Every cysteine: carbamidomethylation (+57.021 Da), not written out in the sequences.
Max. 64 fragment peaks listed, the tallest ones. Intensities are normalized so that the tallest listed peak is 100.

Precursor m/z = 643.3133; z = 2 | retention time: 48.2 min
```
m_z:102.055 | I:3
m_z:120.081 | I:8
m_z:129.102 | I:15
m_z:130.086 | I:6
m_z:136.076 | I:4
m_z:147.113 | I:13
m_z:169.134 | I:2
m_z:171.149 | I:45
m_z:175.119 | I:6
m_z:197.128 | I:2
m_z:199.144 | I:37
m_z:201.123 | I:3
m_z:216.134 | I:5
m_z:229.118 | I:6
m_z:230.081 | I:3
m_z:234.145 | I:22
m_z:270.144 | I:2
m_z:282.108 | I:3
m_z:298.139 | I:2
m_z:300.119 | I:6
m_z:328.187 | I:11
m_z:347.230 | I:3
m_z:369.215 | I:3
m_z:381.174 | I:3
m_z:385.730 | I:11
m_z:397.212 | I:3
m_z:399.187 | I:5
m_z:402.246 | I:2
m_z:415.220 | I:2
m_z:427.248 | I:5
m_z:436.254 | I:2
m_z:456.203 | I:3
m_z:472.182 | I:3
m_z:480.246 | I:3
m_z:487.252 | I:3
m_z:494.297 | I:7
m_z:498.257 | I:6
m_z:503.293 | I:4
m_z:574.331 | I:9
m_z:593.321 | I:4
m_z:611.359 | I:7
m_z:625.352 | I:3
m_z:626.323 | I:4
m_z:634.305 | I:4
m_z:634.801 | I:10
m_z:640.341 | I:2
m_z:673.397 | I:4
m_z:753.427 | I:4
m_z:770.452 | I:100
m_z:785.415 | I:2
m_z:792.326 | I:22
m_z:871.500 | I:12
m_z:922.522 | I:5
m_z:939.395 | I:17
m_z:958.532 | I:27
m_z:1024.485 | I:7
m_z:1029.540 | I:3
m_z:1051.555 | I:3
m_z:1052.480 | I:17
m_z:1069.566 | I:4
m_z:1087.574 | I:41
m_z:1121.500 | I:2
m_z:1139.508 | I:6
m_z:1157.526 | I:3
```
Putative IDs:
1) NNREYDFLSK (confidence 90%)
PTMs: none | Chemical formula: C56H84N16O19 | Error: +1.7 ppm | Bonds covered: 4 of 9 | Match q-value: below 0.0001 | Measured neutral mass: 1284.612 Da | Order not shown by the fragments: N1-D6
Peak assignments: immonium E = 102.055; immonium F = 120.081; y1-H2O+ = 129.102; y1-NH3+ = 130.086; immonium Y = 136.076; y1+ = 147.113; y2-H2O+ = 216.134; y2+ = 234.145; y3+ = 347.230; y4+ = 494.297; p-H2O++ = 634.305; p-NH3++ = 634.801; b6+ = 792.326; b7+ = 939.395; a8+ = 1024.485; b8+ = 1052.480; b9-H2O+ = 1121.500; b9+ = 1139.508
Probable co-eluting peptide: VVESTPVATAGVR, 2+, precursor 643.36. Ions: y1+ = 175.119; b2+ = 199.144; b3+ = 328.187; y4+ = 402.246; b4+ = 415.220; y5+ = 503.293; y6+ = 574.331; y7+ = 673.397; y8+ = 770.452; y9+ = 871.500; y10+ = 958.532; y11+ = 1087.574

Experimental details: Enzyme: trypsin. Mass spectrometer Orbitrap Exploris 480, fragmentation HCD.